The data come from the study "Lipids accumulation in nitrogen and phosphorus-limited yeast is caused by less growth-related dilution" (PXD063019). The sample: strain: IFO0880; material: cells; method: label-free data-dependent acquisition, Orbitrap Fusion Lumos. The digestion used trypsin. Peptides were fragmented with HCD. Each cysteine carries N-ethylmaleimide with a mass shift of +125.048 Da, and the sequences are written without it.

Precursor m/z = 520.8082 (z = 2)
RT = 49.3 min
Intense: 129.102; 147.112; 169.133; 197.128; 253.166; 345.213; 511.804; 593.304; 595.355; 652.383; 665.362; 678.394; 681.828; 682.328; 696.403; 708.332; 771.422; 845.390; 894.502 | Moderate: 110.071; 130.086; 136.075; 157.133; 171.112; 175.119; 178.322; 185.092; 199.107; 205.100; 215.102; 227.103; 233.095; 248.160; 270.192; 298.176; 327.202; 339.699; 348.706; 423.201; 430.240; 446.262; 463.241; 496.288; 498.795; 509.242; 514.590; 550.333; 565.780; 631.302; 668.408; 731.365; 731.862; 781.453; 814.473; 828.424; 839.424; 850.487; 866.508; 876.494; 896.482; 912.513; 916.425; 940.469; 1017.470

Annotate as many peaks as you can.
b6+ at 696.403, y3+ at 345.213, b8+ at 894.502, precursor-H2O++ at 511.804, y1+ at 147.112, b2-NH3+ at 253.166, y7+ at 771.422, b6-H2O+ at 678.394, b5+ at 595.355, y1-H2O+ at 129.102, y1-NH3+ at 130.086, int TP at 199.107, b2+ at 270.192, a8+ at 866.508, int PE at 227.103, a6+ at 668.408, b4+ at 496.288, y2+ at 248.160, b6-H2O++ at 339.699, y4+ at 446.262, b6++ at 348.706, y3-H2O+ at 327.202, int TP-CO at 171.112, b8-H2O+ at 876.494, int VTP at 298.176

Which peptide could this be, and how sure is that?
IRPEVTPTK
Posterior probability: 99%

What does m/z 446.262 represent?
m/z 446.262 = y4+; the last 4 residues (TPTK), charge 1+.

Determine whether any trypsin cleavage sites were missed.
No site was missed.

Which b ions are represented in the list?
b2, b4, b5, b6 and b8.